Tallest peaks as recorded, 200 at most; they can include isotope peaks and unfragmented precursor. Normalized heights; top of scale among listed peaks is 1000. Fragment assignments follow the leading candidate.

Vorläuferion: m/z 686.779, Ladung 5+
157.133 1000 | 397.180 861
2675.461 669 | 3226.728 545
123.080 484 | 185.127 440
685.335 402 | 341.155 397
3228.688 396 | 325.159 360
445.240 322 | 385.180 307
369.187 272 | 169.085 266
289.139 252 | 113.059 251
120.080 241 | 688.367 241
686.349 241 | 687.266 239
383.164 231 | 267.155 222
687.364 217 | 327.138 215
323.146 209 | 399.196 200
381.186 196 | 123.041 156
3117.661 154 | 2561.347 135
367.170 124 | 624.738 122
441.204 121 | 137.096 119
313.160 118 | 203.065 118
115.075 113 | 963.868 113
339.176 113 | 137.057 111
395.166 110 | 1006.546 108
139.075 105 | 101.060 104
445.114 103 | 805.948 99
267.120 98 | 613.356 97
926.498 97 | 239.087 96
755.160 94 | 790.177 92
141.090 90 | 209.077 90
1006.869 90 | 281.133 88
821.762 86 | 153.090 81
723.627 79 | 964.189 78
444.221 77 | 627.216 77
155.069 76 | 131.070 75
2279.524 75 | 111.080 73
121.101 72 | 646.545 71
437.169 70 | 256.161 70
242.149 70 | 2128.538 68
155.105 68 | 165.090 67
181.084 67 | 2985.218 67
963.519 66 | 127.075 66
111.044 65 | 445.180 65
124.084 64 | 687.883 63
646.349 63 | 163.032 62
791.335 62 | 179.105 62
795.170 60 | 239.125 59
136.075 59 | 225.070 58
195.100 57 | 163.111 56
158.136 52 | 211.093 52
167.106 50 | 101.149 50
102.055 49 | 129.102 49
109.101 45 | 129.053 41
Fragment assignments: Imm-Y 136.08; a2 157.13; a2 isotope 158.14; b2 185.13; int IAG 242.15; b3 256.16; y22+++ 821.76; y26+++ 963.52; b22-H2O++ 1006.55; y24 2675.46; y29 3117.66; y31-NH3 3228.69
Proposed sequence: AIAGTGANVIVTGGKVADIALHYANKYNIM[+15.9949]LVR (60%)
Neutral mass: 3428.859 Da

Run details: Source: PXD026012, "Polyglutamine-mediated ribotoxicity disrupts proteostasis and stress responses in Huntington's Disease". Species listed for the study: Homo sapiens and Mus musculus. Recorded for this sample: method: HCD, Orbitrap MS/MS peak list (MaxQuant). Protease for the digest: trypsin. The software merged each recognised isotope cluster into one peak at charge 1.